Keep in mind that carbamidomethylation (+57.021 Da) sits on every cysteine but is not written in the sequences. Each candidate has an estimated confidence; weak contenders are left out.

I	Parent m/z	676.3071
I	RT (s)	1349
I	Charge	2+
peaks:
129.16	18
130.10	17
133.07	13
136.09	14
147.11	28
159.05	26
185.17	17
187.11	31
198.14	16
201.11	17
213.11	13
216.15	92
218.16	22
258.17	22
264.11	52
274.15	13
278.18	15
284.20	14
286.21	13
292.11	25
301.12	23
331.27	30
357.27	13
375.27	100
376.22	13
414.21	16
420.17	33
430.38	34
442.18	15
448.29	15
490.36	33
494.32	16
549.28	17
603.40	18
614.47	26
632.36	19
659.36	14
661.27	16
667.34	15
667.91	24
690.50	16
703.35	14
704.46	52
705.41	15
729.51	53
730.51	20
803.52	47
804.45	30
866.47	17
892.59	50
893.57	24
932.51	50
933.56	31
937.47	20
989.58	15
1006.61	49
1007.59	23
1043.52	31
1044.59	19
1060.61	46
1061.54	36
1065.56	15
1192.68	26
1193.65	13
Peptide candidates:
#1 CMQEVTIDPMK	99%
Error: +1.1 ppm
Bond coverage: 9 of 10
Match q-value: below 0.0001
Species: Nitrosopumilus maritimus
Residues whose order the peaks leave open: C1-M2
Identified fragments: 129.16 -> y1-H2O+, 133.07 -> a1+, 147.11 -> y1+, 264.11 -> a2+, 274.15 -> b2-H2O+, 278.18 -> y2+, 292.11 -> b2+, 357.27 -> y3-H2O+, 375.27 -> y3+, 376.22 -> y3+ 13C, 420.17 -> b3+, 490.36 -> y4+, 549.28 -> b4+, 603.40 -> y5+, 667.34 -> precursor-H2O++, 704.46 -> y6+, 705.41 -> y6+ 13C, 803.52 -> y7+, 804.45 -> y7+ 13C, 932.51 -> y8+, 933.56 -> y8+ 13C, 1043.52 -> y9-NH3+, 1044.59 -> y9-NH3+ 13C, 1060.61 -> y9+, 1061.54 -> y9+ 13C

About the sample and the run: Sample source (organism): Nitrosopumilus maritimus SCM1. Experimental condition: strain: SCM1; material: whole cells; medium: trace metal clean medium with 1 mM ammonia. Digestion was done with trypsin. The instrument used was Orbitrap Fusion. Low-resolution MS/MS; allow 0.5 m/z on fragment masses.